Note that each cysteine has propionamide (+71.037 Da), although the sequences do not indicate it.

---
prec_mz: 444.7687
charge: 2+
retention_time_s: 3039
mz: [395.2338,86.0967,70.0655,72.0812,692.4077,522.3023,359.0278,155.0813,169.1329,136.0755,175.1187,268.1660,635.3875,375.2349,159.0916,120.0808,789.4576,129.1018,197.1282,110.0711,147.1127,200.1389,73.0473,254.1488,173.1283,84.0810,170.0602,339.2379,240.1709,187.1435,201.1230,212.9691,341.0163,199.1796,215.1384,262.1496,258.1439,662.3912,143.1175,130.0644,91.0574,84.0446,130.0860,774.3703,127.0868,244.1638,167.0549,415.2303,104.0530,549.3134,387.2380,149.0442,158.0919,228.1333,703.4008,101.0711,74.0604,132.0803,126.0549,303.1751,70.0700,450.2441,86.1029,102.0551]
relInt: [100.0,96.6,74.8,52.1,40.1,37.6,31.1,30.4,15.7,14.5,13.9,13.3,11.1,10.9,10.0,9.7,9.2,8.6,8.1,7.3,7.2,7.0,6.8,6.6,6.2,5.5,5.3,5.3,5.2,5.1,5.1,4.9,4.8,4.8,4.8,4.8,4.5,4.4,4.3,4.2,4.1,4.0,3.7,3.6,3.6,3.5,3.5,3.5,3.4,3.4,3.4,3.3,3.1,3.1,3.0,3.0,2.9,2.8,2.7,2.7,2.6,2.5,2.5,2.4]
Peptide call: VPGIFISR, probability 99%
PTMs: none
Chemical formula: C42H69N11O10
Theoretical neutral mass: 887.5229 Da
Precursor mass error: -0.0 ppm
Share of listed intensity explained: 71%
Backbone bonds with an ion: 7 of 7
Order not fixed by the main ion series: none
Identified fragments:
70.0655,immonium P
72.0812,immonium V
86.0967,immonium L/I
120.0808,immonium F
127.0868,int. PG-CO
155.0813,int. PG
158.0919,y1-NH3+
169.1329,a2+
173.1283,int. IS-CO
175.1187,y1+
197.1282,b2+
201.1230,int. IS
254.1488,b3+
262.1496,y2+
268.1660,int. PGI
375.2349,y3+
395.2338,y7++
415.2303,int. PGIF
522.3023,y4+
635.3875,y5+
692.4077,y6+
789.4576,y7+

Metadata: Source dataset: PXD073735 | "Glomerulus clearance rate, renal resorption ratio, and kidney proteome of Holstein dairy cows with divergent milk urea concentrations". This sample is of Bos taurus origin. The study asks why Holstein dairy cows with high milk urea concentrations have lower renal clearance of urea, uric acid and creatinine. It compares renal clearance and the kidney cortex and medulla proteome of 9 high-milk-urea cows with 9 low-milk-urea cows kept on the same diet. Conditions of this sample: strain: German Holstein; material: kidney cortex and medulla; medium: total mixed ration, 15% crude protein. Digested with trypsin. The instrument was Q Exactive HF.